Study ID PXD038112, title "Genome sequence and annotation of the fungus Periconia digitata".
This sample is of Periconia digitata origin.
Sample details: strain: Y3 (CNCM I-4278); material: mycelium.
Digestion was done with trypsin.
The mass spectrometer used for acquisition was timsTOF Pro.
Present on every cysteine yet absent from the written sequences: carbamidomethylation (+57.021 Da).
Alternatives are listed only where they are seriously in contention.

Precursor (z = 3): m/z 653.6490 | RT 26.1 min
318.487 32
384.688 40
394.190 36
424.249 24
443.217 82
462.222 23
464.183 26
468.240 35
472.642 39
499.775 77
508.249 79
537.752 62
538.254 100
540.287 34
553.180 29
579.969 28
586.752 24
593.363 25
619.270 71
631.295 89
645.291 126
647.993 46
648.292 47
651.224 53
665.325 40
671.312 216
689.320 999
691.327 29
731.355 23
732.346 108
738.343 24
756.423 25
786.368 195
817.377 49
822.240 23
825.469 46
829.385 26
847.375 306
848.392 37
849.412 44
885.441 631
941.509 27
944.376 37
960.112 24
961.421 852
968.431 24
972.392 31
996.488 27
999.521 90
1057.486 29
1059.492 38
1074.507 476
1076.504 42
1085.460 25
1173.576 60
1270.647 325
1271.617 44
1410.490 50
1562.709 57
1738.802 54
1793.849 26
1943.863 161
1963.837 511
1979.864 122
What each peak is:
468.240,y4
631.295,y5 +Y
732.346,y6 +T
847.375,y7 +D
961.421,y8 +N
1074.507,y9 +L
537.752,y9(2+)
1173.576,y10 +V
1270.647,y11 +P
689.320,b6
786.368,b7 +P
885.441,b8 +V
443.217,b8(2+)
499.775,b9(2+) +L
829.385,y7-H2O
944.376,y8-NH3
1057.486,y9-NH3
508.249,b5-H2O
671.312,b6-H2O
384.688,b7-H2O(2+)
424.249,int(PVLN)
Suggested sequence: SHLSTYPVLNDTYSAYK
Reliability: 90%
Modified residues: none
Intensity explained: 66%
Backbone bonds with an ion: 8 of 16
Protein match: CAP20-like protein (PDIGIT_LOCUS8501, A0A9W4XNX9)
Species: Periconia digitata
Peptide ends: one end was not made by the enzyme
Stretches of unproven order: S1-Y6, S14-K17